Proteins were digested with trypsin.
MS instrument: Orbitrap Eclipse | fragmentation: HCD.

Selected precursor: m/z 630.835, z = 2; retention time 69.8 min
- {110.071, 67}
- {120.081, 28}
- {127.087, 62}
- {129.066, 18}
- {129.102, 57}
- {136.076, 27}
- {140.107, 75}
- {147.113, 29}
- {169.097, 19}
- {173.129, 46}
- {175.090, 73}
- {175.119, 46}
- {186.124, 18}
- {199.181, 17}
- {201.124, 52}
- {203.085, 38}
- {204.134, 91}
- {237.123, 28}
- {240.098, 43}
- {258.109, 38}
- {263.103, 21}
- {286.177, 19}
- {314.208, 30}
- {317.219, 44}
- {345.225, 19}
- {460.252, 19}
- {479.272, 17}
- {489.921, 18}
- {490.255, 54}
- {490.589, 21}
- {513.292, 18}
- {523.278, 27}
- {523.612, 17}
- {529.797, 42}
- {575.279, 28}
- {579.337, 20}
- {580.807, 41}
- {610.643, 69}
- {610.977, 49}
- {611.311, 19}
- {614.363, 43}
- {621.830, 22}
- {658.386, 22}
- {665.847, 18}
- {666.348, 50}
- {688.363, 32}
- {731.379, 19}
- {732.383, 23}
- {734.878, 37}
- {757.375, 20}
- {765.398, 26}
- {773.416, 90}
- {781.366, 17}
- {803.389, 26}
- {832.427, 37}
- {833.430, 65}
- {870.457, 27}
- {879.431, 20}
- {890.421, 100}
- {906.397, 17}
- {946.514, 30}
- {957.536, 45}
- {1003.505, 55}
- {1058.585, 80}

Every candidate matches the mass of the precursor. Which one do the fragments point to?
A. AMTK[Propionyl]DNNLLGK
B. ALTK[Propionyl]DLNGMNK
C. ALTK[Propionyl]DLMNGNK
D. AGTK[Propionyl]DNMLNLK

A
Matched fragment ions of the b and y series: 10 for A, 2 for B, 2 for C and 2 for D.

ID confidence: high, 90%
Assigned peaks:
y1	147.113
y2	204.134
y3	317.219
y6	658.386
y7	773.416
y8	957.536
y8^2+	479.272
y9	1058.585
y9^2+	529.797
b2	203.085
y1-H2O	129.102
y2-H2O	186.124
a2	175.090
precursor-H2O^2+	621.830